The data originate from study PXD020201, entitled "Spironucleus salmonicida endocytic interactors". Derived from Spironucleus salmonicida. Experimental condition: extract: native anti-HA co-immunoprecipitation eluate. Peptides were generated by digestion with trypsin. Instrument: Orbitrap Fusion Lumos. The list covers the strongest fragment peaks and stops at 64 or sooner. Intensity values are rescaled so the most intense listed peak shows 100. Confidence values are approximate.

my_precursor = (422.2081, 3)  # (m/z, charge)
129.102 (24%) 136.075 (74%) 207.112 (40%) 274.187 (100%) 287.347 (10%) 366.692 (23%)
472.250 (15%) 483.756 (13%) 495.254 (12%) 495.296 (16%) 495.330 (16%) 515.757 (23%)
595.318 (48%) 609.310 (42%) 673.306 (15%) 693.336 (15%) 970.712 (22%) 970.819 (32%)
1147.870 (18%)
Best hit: AYTQKHM(ox)DVR [90%]
Chemical formula: C53H85N17O17S | Theoretical neutral mass: 1263.6030 Da | Precursor error: -0.4 ppm | Share of listed intensity explained: 58% | Cleavages seen: 3 of 9 | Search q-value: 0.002
Fragment annotation:
- y2, 274.187
- Imm-Y, 136.075
- y5-64, 609.310
- a2, 207.112
- y8^2, 515.757
- y4-64, 472.250
- y5, 673.306
- y8-64^2, 483.756